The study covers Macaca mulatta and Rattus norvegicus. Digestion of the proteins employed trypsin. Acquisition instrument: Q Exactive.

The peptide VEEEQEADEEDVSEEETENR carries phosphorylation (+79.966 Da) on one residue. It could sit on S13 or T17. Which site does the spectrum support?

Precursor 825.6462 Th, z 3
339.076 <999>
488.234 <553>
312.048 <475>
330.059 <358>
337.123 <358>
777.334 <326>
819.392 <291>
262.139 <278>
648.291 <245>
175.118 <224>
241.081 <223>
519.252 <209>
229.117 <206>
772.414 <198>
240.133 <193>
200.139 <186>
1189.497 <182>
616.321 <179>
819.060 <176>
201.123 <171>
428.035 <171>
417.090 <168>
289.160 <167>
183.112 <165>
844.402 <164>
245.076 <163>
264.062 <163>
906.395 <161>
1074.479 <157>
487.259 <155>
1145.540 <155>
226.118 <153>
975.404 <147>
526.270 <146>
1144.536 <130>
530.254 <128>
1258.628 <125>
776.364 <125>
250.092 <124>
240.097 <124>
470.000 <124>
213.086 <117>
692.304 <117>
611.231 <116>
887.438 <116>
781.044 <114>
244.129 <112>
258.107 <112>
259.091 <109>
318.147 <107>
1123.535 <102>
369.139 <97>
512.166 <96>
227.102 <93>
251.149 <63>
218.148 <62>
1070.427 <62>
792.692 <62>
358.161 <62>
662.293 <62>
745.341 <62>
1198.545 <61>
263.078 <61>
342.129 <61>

The fragment evidence, y4 at 519.252, y5 at 648.291 and y6 at 777.334, agrees with S13 but not with T17. The site is S13, and the peptide is written VEEEQEADEEDVS(ph)EEETENR.

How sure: 99%
Peak assignments: {"175.118": "y1", "289.160": "y2", "519.252": "y4", "648.291": "y5", "777.334": "y6", "229.117": "b2", "358.161": "b3", "975.404": "y8-98", "1189.497": "y10-98", "201.123": "a2"}